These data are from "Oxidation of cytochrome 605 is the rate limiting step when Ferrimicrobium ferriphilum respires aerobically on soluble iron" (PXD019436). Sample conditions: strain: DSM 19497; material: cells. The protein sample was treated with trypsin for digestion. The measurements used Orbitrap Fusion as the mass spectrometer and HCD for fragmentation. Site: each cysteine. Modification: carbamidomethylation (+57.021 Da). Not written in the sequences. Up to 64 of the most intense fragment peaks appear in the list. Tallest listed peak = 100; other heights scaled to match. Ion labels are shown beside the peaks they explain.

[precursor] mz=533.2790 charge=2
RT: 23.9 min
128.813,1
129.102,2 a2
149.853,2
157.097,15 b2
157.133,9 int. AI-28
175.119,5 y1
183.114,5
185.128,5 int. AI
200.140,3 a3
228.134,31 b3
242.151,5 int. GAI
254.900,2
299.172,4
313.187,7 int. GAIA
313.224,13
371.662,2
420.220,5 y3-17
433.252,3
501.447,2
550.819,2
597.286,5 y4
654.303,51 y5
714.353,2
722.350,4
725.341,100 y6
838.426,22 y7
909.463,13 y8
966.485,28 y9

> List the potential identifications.
VGAIAGCYVR (0.99)

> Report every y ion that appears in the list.
y1, y4, y5, y6, y7, y8 and y9.